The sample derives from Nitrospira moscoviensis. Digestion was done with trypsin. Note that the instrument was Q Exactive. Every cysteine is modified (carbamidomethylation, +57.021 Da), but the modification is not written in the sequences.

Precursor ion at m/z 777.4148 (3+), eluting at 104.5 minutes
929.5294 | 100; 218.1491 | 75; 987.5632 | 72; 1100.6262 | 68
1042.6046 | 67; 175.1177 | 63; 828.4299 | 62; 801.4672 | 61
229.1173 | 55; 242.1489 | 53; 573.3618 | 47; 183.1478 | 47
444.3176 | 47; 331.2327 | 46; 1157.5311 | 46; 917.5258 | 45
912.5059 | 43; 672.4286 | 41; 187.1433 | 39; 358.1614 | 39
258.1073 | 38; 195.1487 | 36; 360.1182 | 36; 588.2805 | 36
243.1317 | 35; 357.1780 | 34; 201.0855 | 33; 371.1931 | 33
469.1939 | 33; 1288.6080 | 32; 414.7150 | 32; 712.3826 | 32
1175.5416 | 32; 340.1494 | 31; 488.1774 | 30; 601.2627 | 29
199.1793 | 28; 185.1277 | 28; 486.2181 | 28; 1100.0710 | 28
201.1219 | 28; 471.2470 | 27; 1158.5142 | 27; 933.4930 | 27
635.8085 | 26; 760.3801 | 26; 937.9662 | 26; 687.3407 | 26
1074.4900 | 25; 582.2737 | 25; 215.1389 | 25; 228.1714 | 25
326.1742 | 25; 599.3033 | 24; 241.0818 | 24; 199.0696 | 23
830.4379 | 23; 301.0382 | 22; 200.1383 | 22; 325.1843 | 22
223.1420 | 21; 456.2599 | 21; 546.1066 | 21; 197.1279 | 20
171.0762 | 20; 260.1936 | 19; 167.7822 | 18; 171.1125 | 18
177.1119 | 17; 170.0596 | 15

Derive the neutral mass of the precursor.
Applying (m/z − 1.00728) × 3 yields 2329.223 Da.

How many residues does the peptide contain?
Residue count: 20.

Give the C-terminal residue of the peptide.
The residue is lysine (K).

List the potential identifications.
{"KVPM(ox)DQLMDTLIQEVELLAK": 0.98}

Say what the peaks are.
200.1383 y2-H2O+, 201.1219 y2-NH3+, 218.1491 y2+, 228.1714 b2+, 331.2327 y3+, 340.1494 int(EVE-H2O), 357.1780 int(DQL), 358.1614 int(EVE), 371.1931 int(IQE), 414.7150 b7++, 444.3176 y4+, 456.2599 y8-H2O++, 471.2470 int(EVEL), 486.2181 int(QEVE), 488.1774 int(PM(ox)DQ), 573.3618 y5+, 588.2805 b10++, 601.2627 int(PM(ox)DQL), 635.8085 b11-H2O++, 672.4286 y6+, 801.4672 y7+, 828.4299 b7+, 912.5059 y8-NH3+, 929.5294 y8+, 1042.6046 y9+, 1074.4900 b9+, 1157.5311 b10-H2O+, 1158.5142 b10-NH3+, 1175.5416 b10+, 1288.6080 b11+